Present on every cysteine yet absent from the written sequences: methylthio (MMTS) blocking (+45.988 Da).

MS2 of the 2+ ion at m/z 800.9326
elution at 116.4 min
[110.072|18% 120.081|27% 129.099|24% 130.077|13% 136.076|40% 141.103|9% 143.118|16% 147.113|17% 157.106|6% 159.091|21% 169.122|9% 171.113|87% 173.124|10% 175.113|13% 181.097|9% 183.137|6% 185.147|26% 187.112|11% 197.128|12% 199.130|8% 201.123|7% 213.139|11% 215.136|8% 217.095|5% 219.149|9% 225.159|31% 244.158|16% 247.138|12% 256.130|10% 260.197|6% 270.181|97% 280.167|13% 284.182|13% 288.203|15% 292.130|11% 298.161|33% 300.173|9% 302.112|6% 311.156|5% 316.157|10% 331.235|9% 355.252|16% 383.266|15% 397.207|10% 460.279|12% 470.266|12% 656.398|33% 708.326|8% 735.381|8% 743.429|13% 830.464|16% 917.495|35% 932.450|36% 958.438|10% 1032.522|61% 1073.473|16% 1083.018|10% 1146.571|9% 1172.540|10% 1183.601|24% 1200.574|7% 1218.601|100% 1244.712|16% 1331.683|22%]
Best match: VAVIWDSSSPVEALK
Probability correct: 99%
Alternatives: none found
Mods: none
Chemical formula: C73H117N17O23
Theoretical neutral mass: 1599.8508 Da
Intensity explained: 49%
Protein match: Anamorsin (CIAPIN1, Q5ZJA2)
Position in protein: 12-26
Observed mass: 1599.851 Da
Stretches of unproven order: V1-A2, P10-V11
Peak labels: 147.11 [y1] | 260.20 [y2] | 331.24 [y3] | 460.28 [y4] | 656.40 [y6] | 743.43 [y7] | 830.46 [y8] | 917.50 [y9] | 1032.52 [y10] | 1218.60 [y11] | 1331.68 [y12] | 171.11 [b2] | 270.18 [b3] | 383.27 [b4] | 143.12 [a2] | 197.13 [internal PV] | 300.17 [internal IW] | 302.11 [internal WD] | 397.21 [internal PVEA] | 159.09 [W immonium]

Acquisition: Biological source: Gallus gallus. The study asks how chicken astrovirus infection, linked to white chick syndrome, changes the spleen proteome. Twenty-one-day-old specific-pathogen-free White Leghorn chickens were orally infected with the virus or given PBS, and spleens taken 4 days later were compared by label-free quantitative proteomics and integrated with earlier RNA-seq data. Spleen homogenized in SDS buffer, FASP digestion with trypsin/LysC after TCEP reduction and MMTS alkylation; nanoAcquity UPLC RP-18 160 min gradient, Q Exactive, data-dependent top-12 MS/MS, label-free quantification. The sample: strain: specific-pathogen-free White Leghorn; material: spleen; time: 4 days post-infection. Protease for the digest: trypsin. MS instrument: Q Exactive.